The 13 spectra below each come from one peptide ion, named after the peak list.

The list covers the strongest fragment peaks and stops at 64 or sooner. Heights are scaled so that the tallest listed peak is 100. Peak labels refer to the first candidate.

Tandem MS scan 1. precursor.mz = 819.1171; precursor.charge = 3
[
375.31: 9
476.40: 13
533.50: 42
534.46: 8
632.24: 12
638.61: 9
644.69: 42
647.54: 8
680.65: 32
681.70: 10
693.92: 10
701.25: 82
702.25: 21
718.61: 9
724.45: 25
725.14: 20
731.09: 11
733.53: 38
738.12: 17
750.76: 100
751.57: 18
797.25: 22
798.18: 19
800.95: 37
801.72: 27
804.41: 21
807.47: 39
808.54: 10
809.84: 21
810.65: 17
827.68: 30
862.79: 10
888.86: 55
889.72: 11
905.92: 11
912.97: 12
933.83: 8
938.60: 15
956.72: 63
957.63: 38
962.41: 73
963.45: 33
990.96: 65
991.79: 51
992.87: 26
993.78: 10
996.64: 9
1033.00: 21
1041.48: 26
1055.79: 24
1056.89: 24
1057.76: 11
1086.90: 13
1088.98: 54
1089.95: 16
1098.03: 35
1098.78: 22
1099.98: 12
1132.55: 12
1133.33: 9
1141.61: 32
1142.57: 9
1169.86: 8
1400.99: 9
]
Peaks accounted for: {"y4": 476.40, "y5": 533.50, "y6": 680.65, "y7": 827.68, "y8": 956.72, "y9": 1055.79, "b8": 862.79, "b12++": 644.69, "b13": 1400.99, "b13++": 701.25, "b14++": 750.76, "b16++": 888.86, "b17++": 962.41, "b18++": 990.96, "b19++": 1041.48, "b20++": 1098.03, "b21++": 1141.61, "y21-H2O++": 1169.86, "b21-H2O++": 1132.55, "y3 or b7++": 375.31, "b20-H2O++ or b10": 1088.98, "y5 M+1": 534.46, "y6 M+1": 681.70, "y8 M+1": 957.63}
Match: VIINTHAIEPQALVEFFGTLSR
Estimated confidence: near certain, 99%
Lower-ranked matches: none
Error: +1.0 ppm
Matched intensity: 54%
Backbone bonds with an ion: 11 of 21
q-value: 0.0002
Precursor neutral mass: 2454.329 Da

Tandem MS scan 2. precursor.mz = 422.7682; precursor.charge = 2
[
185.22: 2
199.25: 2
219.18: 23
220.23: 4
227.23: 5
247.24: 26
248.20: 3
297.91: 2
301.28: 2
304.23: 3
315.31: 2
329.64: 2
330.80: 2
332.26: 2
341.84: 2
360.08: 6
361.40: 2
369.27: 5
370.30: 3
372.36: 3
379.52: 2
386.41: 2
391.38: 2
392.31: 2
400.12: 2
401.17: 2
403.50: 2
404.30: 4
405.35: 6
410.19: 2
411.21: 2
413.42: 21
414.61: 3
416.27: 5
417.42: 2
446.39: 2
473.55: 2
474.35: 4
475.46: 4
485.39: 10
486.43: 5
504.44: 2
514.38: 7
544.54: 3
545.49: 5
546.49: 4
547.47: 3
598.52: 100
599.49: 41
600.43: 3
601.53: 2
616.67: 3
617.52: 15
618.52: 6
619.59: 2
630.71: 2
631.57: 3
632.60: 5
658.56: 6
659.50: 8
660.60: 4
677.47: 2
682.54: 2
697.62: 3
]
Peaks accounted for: {"y4": 372.36, "y5": 485.39, "y6": 598.52, "y7": 697.62, "b2": 247.24, "b5": 544.54, "y2-NH3": 227.23, "a2": 219.18, "a3": 332.26, "y6 M+1": 599.49}
Match: FVIIAGPK
Estimated confidence: near certain, 98%
Lower-ranked matches: none
Error: +0.0 ppm
Matched intensity: 52%
Backbone bonds with an ion: 5 of 7
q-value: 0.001
Precursor neutral mass: 843.522 Da

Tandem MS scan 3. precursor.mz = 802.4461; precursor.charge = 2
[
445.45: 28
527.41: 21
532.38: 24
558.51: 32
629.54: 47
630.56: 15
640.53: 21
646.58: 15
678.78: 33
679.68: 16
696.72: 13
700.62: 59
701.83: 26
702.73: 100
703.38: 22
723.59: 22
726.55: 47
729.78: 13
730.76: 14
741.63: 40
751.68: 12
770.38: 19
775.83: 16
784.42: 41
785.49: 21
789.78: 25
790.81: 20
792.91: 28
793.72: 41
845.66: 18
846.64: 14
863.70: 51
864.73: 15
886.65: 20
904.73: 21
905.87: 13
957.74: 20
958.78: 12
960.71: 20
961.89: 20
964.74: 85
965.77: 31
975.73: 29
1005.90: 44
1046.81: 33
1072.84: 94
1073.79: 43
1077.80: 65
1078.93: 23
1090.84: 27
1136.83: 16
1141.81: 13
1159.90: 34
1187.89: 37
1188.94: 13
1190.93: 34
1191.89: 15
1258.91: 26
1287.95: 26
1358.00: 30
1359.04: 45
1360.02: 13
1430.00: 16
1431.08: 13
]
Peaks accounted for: {"y4": 445.45, "y5": 558.51, "y6": 629.54, "y7": 700.62, "y8": 863.70, "y9": 964.74, "y10": 1077.80, "y11": 1190.93, "y13++": 703.38, "b6": 527.41, "b7": 640.53, "b8": 741.63, "b9": 904.73, "b10": 975.73, "b11": 1046.81, "b12": 1159.90, "b13": 1287.95, "b14": 1359.04, "b15": 1430.00, "b8-H2O": 723.59, "b9-H2O": 886.65, "b10-H2O": 957.74, "b12-H2O": 1141.81, "precursor-H2O++": 793.72, "y6 M+1": 630.56, "y8 M+1": 864.73, "b9 M+1": 905.87, "b10-H2O M+1": 958.78, "y9 M+1": 965.77, "y10 M+1": 1078.93, "y11 M+1": 1191.89, "b14 M+1": 1360.02, "b15 M+1": 1431.08}
Match: AGADVILTYAALQAAR
Estimated confidence: near certain, 99%
Lower-ranked matches: none
Error: +2.9 ppm
Matched intensity: 52%
Backbone bonds with an ion: 12 of 15
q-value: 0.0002
Precursor neutral mass: 1602.878 Da

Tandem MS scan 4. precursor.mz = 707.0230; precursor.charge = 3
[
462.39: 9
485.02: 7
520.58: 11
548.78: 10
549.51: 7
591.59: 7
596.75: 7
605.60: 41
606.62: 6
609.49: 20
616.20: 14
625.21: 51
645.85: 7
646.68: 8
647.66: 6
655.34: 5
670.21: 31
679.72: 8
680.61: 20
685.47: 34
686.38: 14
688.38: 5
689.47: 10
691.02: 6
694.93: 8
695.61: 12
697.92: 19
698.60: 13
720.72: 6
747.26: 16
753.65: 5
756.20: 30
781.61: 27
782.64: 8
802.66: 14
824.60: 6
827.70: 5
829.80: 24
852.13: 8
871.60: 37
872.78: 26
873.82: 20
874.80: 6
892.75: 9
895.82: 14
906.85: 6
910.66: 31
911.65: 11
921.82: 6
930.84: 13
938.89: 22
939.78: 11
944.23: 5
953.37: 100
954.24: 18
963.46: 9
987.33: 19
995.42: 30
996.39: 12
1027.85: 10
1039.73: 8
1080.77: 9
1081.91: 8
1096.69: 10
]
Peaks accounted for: {"y4": 462.39, "y5": 609.49, "y6": 680.61, "y7": 781.61, "y8": 910.66, "y10": 1080.77, "y12++": 625.21, "b8": 871.60, "b9++": 485.02, "b10": 1039.73, "b10++": 520.58, "b11": 1096.69, "b12++": 605.60, "b13++": 670.21, "b14++": 720.72, "b15++": 756.20, "b16++": 829.80, "b18++": 930.84, "b19++": 987.33, "y7 M+1": 782.64, "b8 M+1": 872.78, "y8 M+1": 911.65, "y10 M+1": 1081.91}
Match: AFHPSAPYPAGIETAFSDLK
Estimated confidence: near certain, 99%
Lower-ranked matches: none
Error: +2.3 ppm
Matched intensity: 46%
Backbone bonds with an ion: 11 of 19
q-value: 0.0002
Precursor neutral mass: 2118.047 Da

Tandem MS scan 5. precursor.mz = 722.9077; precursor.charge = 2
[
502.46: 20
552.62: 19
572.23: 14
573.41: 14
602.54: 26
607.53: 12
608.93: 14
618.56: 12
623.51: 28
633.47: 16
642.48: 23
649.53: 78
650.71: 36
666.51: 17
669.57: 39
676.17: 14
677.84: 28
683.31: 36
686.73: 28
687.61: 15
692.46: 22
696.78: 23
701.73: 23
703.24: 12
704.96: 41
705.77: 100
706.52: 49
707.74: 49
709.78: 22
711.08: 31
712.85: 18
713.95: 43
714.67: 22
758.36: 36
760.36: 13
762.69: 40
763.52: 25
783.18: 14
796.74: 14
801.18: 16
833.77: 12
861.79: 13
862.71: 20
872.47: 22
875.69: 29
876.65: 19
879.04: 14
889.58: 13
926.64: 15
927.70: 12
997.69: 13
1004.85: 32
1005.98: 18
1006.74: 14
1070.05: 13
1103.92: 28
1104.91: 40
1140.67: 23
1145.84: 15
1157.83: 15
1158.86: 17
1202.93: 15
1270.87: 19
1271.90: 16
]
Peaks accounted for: {"y4": 502.46, "y5": 649.53, "y6": 762.69, "y7": 875.69, "y8": 1004.85, "y9": 1103.92, "y10": 1202.93, "b7": 796.74, "b10": 1157.83, "b11": 1270.87, "b5-H2O or y9++": 552.62, "precursor-H2O++": 713.95, "y5 M+1": 650.71, "y6 M+1": 763.52, "y7 M+1": 876.65, "y8 M+1": 1005.98, "b11 M+1": 1271.90}
Match: EIVVELIM(ox)DVLR
Estimated confidence: near certain, 99%
Lower-ranked matches: none
Error: +0.1 ppm
Matched intensity: 30%
Backbone bonds with an ion: 9 of 11
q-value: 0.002
Precursor neutral mass: 1443.801 Da

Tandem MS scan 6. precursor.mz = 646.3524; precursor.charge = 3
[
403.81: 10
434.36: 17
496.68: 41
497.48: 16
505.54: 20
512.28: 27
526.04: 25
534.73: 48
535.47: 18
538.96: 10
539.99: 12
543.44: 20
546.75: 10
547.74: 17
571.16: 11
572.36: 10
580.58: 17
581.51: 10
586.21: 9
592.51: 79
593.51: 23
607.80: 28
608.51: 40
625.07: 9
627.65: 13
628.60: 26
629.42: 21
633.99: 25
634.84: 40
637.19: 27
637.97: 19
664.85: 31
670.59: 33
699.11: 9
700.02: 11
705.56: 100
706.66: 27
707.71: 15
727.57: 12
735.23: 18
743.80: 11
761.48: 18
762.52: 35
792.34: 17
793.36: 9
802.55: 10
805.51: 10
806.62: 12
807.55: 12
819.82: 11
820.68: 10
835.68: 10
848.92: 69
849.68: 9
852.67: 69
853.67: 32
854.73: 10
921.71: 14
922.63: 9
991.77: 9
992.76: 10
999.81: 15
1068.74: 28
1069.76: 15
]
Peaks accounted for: {"y4": 434.36, "y5": 505.54, "y6": 592.51, "y7": 705.56, "y8": 852.67, "y9": 999.81, "y12++": 670.59, "y14++": 792.34, "y15++": 848.92, "b9++": 543.44, "b7-H2O": 806.62, "b7-NH3": 807.55, "y6 M+1": 593.51, "y7 M+1": 706.66, "y8 M+1": 853.67}
Match: QLLKDPENFFLSAVSTK
Estimated confidence: near certain, 99%
Lower-ranked matches: none
Error: +2.5 ppm
Matched intensity: 39%
Backbone bonds with an ion: 9 of 16
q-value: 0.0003
Precursor neutral mass: 1936.035 Da

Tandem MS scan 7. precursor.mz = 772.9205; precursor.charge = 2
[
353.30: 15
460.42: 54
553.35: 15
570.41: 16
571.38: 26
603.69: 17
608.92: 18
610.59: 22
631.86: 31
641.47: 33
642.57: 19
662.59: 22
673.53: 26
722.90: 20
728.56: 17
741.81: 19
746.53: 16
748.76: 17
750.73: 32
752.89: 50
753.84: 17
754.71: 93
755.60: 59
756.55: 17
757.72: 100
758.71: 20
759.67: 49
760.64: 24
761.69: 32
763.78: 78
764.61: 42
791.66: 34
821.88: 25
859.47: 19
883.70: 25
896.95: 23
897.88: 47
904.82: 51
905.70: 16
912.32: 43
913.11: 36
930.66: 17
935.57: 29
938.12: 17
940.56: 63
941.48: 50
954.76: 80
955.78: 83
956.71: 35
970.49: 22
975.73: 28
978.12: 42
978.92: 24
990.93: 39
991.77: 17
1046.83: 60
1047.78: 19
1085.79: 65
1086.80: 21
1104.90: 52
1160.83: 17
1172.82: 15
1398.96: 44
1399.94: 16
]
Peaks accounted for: {"y4": 460.42, "y6": 662.59, "y7": 791.66, "y8": 904.82, "y9": 975.73, "y10": 1046.83, "b7": 570.41, "b8": 641.47, "b9": 754.71, "b10": 883.70, "b12": 1085.79, "b13": 1172.82, "b15": 1398.96, "precursor-H2O++": 763.78, "b9 M+1": 755.60, "y8 M+1": 905.70, "y10 M+1": 1047.78, "b12 M+1": 1086.80, "b15 M+1": 1399.94}
Match: GGEAAIAAIEMASLLK
Estimated confidence: near certain, 99%
Lower-ranked matches: none
Error: -1.0 ppm
Matched intensity: 34%
Backbone bonds with an ion: 8 of 15
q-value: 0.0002
Precursor neutral mass: 1543.826 Da

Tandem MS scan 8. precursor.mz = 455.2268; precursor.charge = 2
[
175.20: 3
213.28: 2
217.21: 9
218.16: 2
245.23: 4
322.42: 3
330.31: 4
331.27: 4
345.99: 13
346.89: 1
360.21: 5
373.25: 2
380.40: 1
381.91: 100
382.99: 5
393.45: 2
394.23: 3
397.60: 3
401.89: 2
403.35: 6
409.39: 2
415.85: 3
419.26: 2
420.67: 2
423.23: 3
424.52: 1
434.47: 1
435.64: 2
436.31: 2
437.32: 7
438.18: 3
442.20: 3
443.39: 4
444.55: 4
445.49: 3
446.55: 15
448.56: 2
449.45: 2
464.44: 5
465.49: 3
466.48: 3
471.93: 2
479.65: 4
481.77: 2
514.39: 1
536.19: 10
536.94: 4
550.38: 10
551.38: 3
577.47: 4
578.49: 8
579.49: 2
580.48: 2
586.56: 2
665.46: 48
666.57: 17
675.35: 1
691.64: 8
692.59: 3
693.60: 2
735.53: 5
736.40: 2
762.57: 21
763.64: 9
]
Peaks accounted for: {"y1": 175.20, "y3": 403.35, "y4": 550.38, "y5": 665.46, "y6": 762.57, "y6++": 381.91, "b2": 245.23, "b3": 360.21, "b6": 735.53, "a2": 217.21, "precursor-H2O++": 446.55, "y4 M+1": 551.38, "y5 M+1": 666.57, "b6 M+1": 736.40, "y6 M+1": 763.64}
Match: FPDFLDR
Estimated confidence: very likely, 90%
Lower-ranked matches: none
Error: -0.2 ppm
Matched intensity: 62%
Backbone bonds with an ion: 5 of 6
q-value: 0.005
Precursor neutral mass: 908.439 Da

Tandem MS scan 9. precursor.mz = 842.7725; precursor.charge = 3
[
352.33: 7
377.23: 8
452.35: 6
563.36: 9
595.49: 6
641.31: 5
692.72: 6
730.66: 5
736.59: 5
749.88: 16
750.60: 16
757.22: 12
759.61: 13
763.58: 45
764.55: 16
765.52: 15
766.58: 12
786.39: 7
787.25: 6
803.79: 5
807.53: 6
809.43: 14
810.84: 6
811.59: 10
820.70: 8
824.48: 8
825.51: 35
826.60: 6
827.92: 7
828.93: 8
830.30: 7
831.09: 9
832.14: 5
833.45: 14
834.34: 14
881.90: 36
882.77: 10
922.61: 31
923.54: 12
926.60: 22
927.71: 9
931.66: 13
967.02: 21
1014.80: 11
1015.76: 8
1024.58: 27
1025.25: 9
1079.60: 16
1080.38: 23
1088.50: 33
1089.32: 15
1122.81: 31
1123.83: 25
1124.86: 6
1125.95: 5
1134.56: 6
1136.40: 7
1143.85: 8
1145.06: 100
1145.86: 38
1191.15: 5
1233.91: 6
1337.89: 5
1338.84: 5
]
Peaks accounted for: {"y16++": 881.90, "y20++": 1088.50, "y21++": 1145.06, "y21+++": 763.58, "y22+++": 809.43, "b3": 352.33, "b13++": 692.72, "b14++": 757.22, "b15++": 830.30, "a4": 452.35}
Match: THLQDAVPLTLGHEFSGYATQLK
Estimated confidence: very likely, 90%
Lower-ranked matches: none
Error: +1.7 ppm
Matched intensity: 29%
Backbone bonds with an ion: 7 of 22
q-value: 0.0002
Precursor neutral mass: 2525.296 Da

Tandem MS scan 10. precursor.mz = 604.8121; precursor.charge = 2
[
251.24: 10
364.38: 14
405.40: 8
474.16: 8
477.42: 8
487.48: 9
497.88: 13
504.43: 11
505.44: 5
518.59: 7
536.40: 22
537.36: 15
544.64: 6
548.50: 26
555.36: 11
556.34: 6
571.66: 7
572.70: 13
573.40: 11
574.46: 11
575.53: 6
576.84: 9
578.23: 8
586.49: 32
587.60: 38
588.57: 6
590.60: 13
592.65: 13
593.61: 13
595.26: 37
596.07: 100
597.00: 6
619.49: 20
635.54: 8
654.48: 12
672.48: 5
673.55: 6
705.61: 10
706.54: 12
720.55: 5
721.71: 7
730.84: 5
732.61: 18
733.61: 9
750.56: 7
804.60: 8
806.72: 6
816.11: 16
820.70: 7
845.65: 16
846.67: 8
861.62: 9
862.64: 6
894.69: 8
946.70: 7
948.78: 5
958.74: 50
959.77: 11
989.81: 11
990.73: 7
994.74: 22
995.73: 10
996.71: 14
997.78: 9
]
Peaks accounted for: {"y5": 405.40, "y6": 518.59, "y7": 619.49, "y8": 732.61, "y10": 994.74, "y10++": 497.88, "y11++": 548.50, "b4": 477.42, "b5": 590.60, "b7": 804.60, "b8": 861.62, "b6-H2O": 673.55, "precursor-H2O++": 596.07, "y8 M+1": 733.61, "y10 M+1": 995.73}
Match: ITDM(ox)LTLGGGSK
Estimated confidence: near certain, 99%
Lower-ranked matches: none
Error: -1.8 ppm
Matched intensity: 32%
Backbone bonds with an ion: 7 of 11
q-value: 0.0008
Precursor neutral mass: 1207.610 Da

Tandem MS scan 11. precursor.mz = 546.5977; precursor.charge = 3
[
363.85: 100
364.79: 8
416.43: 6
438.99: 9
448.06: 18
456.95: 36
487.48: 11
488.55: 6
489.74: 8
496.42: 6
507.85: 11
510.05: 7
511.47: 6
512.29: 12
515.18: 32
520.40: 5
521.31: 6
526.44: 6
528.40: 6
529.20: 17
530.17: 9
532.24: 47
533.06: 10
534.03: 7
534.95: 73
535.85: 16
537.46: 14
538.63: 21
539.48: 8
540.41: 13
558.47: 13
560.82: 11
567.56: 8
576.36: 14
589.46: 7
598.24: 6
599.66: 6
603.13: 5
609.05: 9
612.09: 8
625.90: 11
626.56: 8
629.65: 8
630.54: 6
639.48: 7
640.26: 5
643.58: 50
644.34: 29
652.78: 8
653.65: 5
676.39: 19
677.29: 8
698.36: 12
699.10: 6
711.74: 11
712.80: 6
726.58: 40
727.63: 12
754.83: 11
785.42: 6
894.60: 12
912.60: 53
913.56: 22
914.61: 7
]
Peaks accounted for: {"y4": 416.43, "y5": 487.48, "y6": 558.47, "y7": 629.65, "y8": 726.58, "y8++": 363.85, "y13++": 599.66, "y15++": 711.74, "b9": 912.60, "b9++": 456.95, "b12++": 576.36, "b13++": 612.09, "b5-H2O": 520.40, "b9-H2O++": 448.06, "y8 M+1": 727.63, "b9 M+1": 913.56}
Match: TDSHPGESTPAAATPAK
Estimated confidence: near certain, 99%
Lower-ranked matches: none
Error: +1.2 ppm
Matched intensity: 37%
Backbone bonds with an ion: 7 of 16
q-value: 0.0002
Precursor neutral mass: 1636.771 Da

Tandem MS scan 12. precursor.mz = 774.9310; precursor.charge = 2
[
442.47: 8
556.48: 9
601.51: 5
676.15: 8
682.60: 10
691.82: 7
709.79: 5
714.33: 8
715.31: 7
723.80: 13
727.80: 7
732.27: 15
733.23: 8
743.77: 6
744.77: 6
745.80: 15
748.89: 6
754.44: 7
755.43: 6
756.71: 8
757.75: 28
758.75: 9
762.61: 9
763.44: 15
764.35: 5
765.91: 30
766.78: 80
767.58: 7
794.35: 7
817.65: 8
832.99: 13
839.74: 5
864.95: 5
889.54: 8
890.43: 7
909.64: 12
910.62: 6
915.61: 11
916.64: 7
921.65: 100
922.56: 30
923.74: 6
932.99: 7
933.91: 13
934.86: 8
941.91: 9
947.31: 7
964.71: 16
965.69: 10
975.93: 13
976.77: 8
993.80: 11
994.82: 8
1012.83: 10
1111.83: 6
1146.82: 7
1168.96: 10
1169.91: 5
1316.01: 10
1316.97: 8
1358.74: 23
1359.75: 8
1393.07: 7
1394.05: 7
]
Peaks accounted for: {"y4": 556.48, "y12": 1393.07, "b9": 993.80, "b9 M+1": 994.82, "y12 M+1": 1394.05}
Match: RPELVGLVEAFYR
Estimated confidence: very likely, 90%
Lower-ranked matches: none
Error: +0.9 ppm
Matched intensity: 5%
Backbone bonds with an ion: 2 of 12
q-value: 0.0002
Precursor neutral mass: 1547.847 Da

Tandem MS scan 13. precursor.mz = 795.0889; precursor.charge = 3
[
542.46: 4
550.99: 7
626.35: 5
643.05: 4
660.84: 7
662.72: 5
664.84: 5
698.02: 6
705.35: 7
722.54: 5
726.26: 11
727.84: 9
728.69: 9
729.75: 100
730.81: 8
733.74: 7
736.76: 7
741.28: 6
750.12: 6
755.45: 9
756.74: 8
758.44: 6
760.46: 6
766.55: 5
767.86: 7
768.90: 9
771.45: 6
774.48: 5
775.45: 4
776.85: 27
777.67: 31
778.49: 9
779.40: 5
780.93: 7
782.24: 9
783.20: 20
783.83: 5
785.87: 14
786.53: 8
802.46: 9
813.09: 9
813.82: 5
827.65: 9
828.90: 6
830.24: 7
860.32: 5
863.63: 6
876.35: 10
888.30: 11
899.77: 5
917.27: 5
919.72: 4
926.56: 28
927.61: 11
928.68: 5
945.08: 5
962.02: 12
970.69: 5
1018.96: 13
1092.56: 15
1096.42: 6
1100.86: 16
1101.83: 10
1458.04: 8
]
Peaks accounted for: {"y10": 1100.86, "y10++": 550.99, "y13": 1458.04, "y13++": 729.75, "y16++": 888.30, "y20++": 1092.56, "b8": 827.65, "b9": 926.56, "b9 M+1": 927.61, "y10 M+1": 1101.83}
Match: (ac)-ASPVVLM(ox)AVPM(ox)LPDLELALDSK
Estimated confidence: very likely, 90%
Lower-ranked matches: none
Error: +0.9 ppm
Matched intensity: 33%
Backbone bonds with an ion: 5 of 21
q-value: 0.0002
Precursor neutral mass: 2382.245 Da

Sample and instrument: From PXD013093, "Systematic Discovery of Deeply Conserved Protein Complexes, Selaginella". Sample source (organism): Selaginella moellendorffii. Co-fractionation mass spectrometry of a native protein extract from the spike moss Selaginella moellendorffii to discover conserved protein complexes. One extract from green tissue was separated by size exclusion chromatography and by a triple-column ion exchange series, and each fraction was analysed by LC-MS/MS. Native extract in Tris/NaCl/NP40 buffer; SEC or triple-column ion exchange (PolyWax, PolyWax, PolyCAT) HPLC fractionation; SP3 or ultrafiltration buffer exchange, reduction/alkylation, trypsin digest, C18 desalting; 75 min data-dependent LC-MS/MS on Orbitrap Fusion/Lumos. For digestion, trypsin was used. Acquisition instrument: Orbitrap Fusion Lumos. Fragments were measured at unit resolution, so match them within 0.5 m/z.